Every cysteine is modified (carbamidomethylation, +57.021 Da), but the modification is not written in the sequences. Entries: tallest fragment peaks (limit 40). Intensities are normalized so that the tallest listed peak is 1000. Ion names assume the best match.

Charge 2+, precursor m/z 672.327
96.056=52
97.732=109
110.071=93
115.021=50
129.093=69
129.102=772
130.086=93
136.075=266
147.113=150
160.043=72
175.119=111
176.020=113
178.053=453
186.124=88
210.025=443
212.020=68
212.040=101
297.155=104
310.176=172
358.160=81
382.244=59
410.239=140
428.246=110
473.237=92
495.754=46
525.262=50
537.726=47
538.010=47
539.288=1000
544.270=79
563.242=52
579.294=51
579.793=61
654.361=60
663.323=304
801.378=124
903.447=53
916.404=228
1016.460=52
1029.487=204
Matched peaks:
147.113 → y1 +K
310.176 → y2 +Y
473.237 → y3 +Y
544.270 → y4 +A
801.378 → y7 +EGA
916.404 → y8 +D
1029.487 → y9 +I
579.294 → y10²⁺ +K
428.246 → b4
129.102 → y1-H2O
130.086 → y1-NH3
297.155 → b3-H2O
410.239 → b4-H2O
525.262 → b5-H2O
1016.460 → b10-H2O
663.323 → precursor-H2O²⁺
358.160 → int. IDE
136.075 → imm. Y
579.793 → y10²⁺ M+1
Candidate sequences:
* EGKIDEGAAYYK, confident, 99%
Modifications: none; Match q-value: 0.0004; Observed mass: 1342.639 Da

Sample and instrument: The sample was sourced from Arabidopsis thaliana. Cleaved with trypsin.